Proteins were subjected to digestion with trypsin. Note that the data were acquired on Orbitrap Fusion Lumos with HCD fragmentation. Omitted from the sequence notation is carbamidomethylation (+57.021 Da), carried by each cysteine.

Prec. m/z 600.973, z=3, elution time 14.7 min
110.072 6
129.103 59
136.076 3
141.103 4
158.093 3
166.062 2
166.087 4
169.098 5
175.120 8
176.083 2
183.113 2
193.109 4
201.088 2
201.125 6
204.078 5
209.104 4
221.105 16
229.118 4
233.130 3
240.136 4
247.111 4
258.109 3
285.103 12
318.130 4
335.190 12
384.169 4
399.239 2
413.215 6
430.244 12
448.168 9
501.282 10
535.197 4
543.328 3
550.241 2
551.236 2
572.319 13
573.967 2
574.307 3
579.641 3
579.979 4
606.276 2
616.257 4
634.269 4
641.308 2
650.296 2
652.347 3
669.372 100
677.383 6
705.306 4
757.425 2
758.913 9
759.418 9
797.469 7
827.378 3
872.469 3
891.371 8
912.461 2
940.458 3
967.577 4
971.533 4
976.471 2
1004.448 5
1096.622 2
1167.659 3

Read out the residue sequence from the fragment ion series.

A precursor at m/z 600.973 with charge 3+ means a neutral mass of 1799.897 Da.

y series, C-terminal end first, starting from the mass of water plus a proton (19.018):
y1 175.120: +156.102 = R
y? 430.244: +255.124 = an unresolved gap
y? 501.282: +71.038 = A
y? 572.319: +71.037 = A
y? 669.372: +97.053 = P
y? 797.469: +128.097 = K
y? 967.577: +170.108 = a gap that may be A + V, or G + L/I (this step gives no order)
y? 1096.622: +129.045 = E
y? 1167.659: +71.037 = A
Final y -> MH+: 633.25 = an unresolved gap

b series (read from the N-terminus; start 1.007, a proton):
b2 285.103: +284.096 = a gap that may be H + M(+15.99) (this step gives no order)
b3 448.168: +163.065 = Y
b4 535.197: +87.029 = S
b5 634.269: +99.072 = V
b6 705.306: +71.037 = A
b? 891.371: +186.065 = a gap that may be W, or A + D, or E + G (this step gives no order)
b? 1004.448: +113.077 = L/I

Given the precursor mass, the b ion at 891.371 and the y ion at 967.577 break bonds that are 57.04 apart: G

Reading, N- to C-terminus: (284.096 Da)YSVAEGLKPAA(255.124 Da)R (unresolved stretches are given as masses). L = Leu or Ile.

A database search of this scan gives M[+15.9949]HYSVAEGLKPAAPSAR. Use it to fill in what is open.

The gap of 284.096 is M[+15.9949]H, calculated 284.094.
The gap of 255.124 is PSA, calculated 255.122.
Peptide mass: 1799.899 Da (calculated).

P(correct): 95%
Alternative assignments: MH[+15.9949]YSVAEGLKPAAPSAR, 5%
What each peak is (best match): 110.07 immonium H, 136.08 immonium Y, 141.10 int. PA-CO, 158.09 y1-NH3, 169.10 int. PA, 175.12 y1, 201.09 int. AE, 221.11 b2-CH4SO, 240.14 int. PAA, 258.11 int. AEG, 285.10 b2, 335.19 y7²⁺, 384.17 b3-CH4SO, 399.24 y8²⁺, 413.22 y4-NH3, 430.24 y4, 448.17 b3, 501.28 y5, 535.20 b4, 572.32 y6, 579.64 prec-CH4SO³⁺, 579.98 prec-CH4SO³⁺+i, 606.28 a5, 616.26 b5-H2O, 634.27 b5, 641.31 b6-CH4SO, 652.35 y7-NH3, 669.37 y7, 677.38 y14²⁺, 705.31 b6, 758.91 y15²⁺, 759.42 y15²⁺+i, 797.47 y8, 827.38 b8-CH4SO, 891.37 b8, 940.46 b9-CH4SO, 967.58 y10, 1004.45 b9, 1096.62 y11, 1167.66 y12